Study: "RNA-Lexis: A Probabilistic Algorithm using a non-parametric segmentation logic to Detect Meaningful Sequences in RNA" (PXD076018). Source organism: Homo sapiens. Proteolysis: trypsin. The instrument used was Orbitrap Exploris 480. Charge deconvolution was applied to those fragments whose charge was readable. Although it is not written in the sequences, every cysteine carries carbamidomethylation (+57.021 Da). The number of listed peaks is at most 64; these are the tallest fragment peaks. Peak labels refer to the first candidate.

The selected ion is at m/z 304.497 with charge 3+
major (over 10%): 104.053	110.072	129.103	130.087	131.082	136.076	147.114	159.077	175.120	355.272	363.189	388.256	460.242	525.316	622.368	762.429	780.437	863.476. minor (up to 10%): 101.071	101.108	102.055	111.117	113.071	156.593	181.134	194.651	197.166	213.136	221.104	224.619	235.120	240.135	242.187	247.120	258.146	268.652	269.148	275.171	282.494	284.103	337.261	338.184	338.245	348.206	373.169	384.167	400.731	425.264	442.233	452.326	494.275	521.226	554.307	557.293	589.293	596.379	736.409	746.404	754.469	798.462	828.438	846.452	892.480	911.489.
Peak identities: 622.368 -> y5 | 104.053 -> M immonium | 129.103 -> y1-H2O | 762.429 -> y7-H2O | 147.114 -> y1 | 110.072 -> H immonium | 131.082 -> internal-GT-CO | 525.316 -> y4 | 159.077 -> internal-GT | 780.437 -> y7 | 130.087 -> y1-NH3 | 388.256 -> y3 | 235.120 -> internal-PH | 258.146 -> y2-NH3 | 101.071 -> Q immonium | 348.206 -> internal-PHL | 101.108 -> K immonium | 275.171 -> y2
What it could be:
1. MGTPHLQK - confident, 99%
Formula: C39H66N12O11S | Monoisotopic mass: 910.4695 Da | Explained intensity: 52% | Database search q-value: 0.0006 | Neutral mass: 910.469 Da